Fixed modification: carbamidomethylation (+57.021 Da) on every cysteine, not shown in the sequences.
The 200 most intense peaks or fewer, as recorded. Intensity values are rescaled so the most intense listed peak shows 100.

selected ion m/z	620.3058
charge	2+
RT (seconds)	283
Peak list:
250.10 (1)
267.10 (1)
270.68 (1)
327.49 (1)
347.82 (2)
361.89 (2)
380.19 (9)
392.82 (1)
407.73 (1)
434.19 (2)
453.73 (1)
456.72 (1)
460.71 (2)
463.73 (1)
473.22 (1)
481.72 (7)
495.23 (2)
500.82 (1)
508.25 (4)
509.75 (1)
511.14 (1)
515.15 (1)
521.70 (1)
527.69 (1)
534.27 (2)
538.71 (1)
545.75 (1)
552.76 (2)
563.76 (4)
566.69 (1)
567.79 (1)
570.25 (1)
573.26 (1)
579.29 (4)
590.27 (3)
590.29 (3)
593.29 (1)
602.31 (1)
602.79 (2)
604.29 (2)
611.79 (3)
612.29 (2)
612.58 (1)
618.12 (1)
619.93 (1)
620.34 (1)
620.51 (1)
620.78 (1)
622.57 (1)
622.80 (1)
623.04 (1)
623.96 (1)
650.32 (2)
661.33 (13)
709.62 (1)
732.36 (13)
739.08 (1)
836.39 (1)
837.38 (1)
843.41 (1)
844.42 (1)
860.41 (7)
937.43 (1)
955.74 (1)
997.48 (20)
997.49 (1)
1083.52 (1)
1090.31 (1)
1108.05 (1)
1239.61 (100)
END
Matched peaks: y5 590.29, y6 +A 661.33, y7 +A 732.36, y8 +Q 860.41, y9 +H 997.48, y10(2+) +E 563.76, b3 +LEH 380.19, b4 +Q 508.25, b5 +A 579.29, b6 +A 650.32, b8 +GE 836.39, b9 +T 937.43, y5-NH3 573.26, y8-NH3 843.41, b9-NH3(2+) 460.71, parent-NH3(2+) 611.79, parent 1239.61, parent-NH3(2+) isotope 612.29
Possible sequences:
- LEHQAAGETQR	99%
Molecular formula: C50H82N18O19
Explained intensity: 77%
Cleavages seen: 8 of 10
Protein: Lysine--tRNA ligase (lysS, B2UQ97)
Order taken from the database: G7-E8, Q10-R11

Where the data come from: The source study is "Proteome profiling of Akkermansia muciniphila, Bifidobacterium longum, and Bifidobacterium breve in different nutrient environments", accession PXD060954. Organism of origin: Akkermansia muciniphila ATCC BAA-835. Conditions of this sample: strain: ATCC BAA-835; treatment: monoculture; medium: BHI base medium; material: cell pellet; time: 24 h. The enzyme used for digestion was trypsin. The instrument was timsTOF Pro.